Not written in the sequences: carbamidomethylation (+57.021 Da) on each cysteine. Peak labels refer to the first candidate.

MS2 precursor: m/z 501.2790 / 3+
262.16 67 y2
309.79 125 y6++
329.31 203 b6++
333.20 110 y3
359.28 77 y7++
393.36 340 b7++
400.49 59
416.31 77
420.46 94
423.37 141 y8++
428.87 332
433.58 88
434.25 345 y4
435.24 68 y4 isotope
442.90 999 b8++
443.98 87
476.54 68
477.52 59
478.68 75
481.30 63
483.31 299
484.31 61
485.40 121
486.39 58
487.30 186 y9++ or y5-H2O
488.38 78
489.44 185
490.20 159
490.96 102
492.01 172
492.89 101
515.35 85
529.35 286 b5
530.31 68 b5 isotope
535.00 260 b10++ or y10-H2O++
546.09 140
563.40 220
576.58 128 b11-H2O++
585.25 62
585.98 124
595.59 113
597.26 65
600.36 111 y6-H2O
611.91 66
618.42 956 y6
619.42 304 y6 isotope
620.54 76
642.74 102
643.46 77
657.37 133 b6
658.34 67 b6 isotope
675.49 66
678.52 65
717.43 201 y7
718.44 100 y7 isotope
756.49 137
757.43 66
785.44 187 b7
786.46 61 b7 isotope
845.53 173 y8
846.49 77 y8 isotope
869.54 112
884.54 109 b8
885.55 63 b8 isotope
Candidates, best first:
#1 KATDIQQVLATADK 99%
Modified residues: none
Chemical formula: C64H112N18O23
Theoretical neutral mass: 1500.8148 Da
Mass error: +0.3 ppm
Bonds covered: 7 of 13
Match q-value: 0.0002
Protein match: Eukaryotic translation initiation factor 3 subunit G (CHLRE_06g269450v5, A0A2K3DN75)
Location: 111-124
Measured neutral mass: 1500.815 Da
Stretches of unproven order: K1-I5, L9-A10, D13-K14

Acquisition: Origin (species): Chlamydomonas reinhardtii. Sample conditions: run type: fraction series; strain: UTEX 2337 (cell wall-less); material: whole cells; extract: nuclear extract (CelLytic PN kit); method: size exclusion fractionation (BioSep-SEC-s4000), Orbitrap Fusion; fraction: 27. The sample was digested using trypsin. Fragments were measured at unit resolution, so match them within 0.5 m/z.